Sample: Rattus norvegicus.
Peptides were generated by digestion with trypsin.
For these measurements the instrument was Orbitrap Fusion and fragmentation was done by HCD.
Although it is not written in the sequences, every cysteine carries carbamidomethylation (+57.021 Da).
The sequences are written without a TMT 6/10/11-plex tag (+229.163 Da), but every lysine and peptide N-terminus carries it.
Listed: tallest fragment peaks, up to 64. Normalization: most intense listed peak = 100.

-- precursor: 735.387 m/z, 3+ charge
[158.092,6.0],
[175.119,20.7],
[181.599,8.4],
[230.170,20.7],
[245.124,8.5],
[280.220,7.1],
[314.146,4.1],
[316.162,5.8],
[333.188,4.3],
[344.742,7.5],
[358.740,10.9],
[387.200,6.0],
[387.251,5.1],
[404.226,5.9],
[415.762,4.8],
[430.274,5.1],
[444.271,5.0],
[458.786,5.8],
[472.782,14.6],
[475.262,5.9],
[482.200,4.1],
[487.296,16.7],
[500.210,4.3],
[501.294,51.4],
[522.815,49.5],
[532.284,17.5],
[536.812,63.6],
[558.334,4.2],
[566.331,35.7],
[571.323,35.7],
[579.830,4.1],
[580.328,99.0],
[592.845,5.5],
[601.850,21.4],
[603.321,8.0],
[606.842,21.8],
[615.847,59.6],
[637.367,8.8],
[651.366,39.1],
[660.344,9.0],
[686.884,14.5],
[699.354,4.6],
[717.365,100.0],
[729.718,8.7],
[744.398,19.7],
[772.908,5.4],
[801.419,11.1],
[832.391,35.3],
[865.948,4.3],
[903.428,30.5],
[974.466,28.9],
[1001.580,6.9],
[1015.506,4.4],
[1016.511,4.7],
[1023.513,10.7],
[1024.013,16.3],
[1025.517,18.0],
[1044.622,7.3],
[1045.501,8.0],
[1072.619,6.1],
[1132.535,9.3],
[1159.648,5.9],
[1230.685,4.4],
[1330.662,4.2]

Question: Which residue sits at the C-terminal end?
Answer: Arginine (R).

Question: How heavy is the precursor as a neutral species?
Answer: (m/z − 1.00728) × 3 = 2203.139 Da.

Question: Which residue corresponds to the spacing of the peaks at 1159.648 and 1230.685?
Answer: They sit 71.037 apart, and that matches alanine (A) (residue mass 71.037).

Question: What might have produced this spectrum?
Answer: KEGGGGGASAAADGGAGAAASR (firm)

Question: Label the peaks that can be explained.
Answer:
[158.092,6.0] y1-NH3,
[175.119,20.7] y1,
[181.599,8.4] unassigned,
[230.170,20.7] cleaved tag,
[245.124,8.5] y2-NH3,
[280.220,7.1] unassigned,
[314.146,4.1] unassigned,
[316.162,5.8] y3-NH3,
[333.188,4.3] y3,
[344.742,7.5] unassigned,
[358.740,10.9] b2++,
[387.200,6.0] y4-NH3,
[387.251,5.1] b3++,
[404.226,5.9] y4,
[415.762,4.8] b4++,
[430.274,5.1] unassigned,
[444.271,5.0] b5++,
[458.786,5.8] unassigned,
[472.782,14.6] b6++,
[475.262,5.9] y5,
[482.200,4.1] unassigned,
[487.296,16.7] unassigned,
[500.210,4.3] unassigned,
[501.294,51.4] b7++,
[522.815,49.5] unassigned,
[532.284,17.5] y6,
[536.812,63.6] b8++,
[558.334,4.2] unassigned,
[566.331,35.7] unassigned,
[571.323,35.7] b9-H2O++,
[579.830,4.1] unassigned,
[580.328,99.0] b9++,
[592.845,5.5] unassigned,
[601.850,21.4] unassigned,
[603.321,8.0] y7,
[606.842,21.8] b10-H2O++,
[615.847,59.6] b10++,
[637.367,8.8] unassigned,
[651.366,39.1] b11++,
[660.344,9.0] y8,
[686.884,14.5] b12++,
[699.354,4.6] y9-H2O,
[717.365,100.0] y9,
[729.718,8.7] unassigned,
[744.398,19.7] b13++,
[772.908,5.4] b14++,
[801.419,11.1] b15++,
[832.391,35.3] y10,
[865.948,4.3] unassigned,
[903.428,30.5] y11,
[974.466,28.9] y12,
[1001.580,6.9] b7,
[1015.506,4.4] unassigned,
[1016.511,4.7] unassigned,
[1023.513,10.7] unassigned,
[1024.013,16.3] unassigned,
[1025.517,18.0] unassigned,
[1044.622,7.3] a8,
[1045.501,8.0] y13,
[1072.619,6.1] b8,
[1132.535,9.3] y14,
[1159.648,5.9] b9,
[1230.685,4.4] b10,
[1330.662,4.2] unassigned